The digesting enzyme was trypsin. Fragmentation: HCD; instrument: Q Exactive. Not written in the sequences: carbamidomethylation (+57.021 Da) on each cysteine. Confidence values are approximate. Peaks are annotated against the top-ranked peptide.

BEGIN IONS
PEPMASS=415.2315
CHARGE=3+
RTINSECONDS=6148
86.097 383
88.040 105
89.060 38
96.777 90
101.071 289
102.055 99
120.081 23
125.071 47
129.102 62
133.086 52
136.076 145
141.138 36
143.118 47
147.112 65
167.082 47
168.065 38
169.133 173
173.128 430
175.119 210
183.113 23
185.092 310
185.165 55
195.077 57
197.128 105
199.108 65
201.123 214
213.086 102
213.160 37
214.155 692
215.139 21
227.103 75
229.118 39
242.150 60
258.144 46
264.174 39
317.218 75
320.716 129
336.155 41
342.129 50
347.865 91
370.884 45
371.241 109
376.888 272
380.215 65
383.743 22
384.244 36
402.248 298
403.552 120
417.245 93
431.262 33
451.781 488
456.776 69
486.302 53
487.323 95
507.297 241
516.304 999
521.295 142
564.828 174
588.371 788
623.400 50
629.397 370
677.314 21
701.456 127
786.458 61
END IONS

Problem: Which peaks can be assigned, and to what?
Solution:
* 175.119 = y1
* 371.241 = y3
* 264.174 = y4^2+
* 320.716 = y5^2+
* 402.248 = y6^2+
* 451.781 = y7^2+
* 516.304 = y8^2+
* 564.828 = y9^2+
* 376.888 = y9^3+
* 213.086 = b2
* 342.129 = b3
* 623.400 = y5-NH3
* 786.458 = y6-NH3
* 507.297 = y8-H2O^2+
* 195.077 = b2-H2O
* 88.040 = a1
* 185.092 = a2
* 169.133 = internal PV-CO
* 197.128 = internal PV
* 199.108 = internal PE-CO
* 201.123 = internal EV-CO
* 227.103 = internal PE
* 229.118 = internal EV
* 86.097 = imm(L/I)
* 102.055 = imm(E)
* 136.076 = imm(Y)

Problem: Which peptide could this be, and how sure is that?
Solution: DPEVYIRPVR (99%)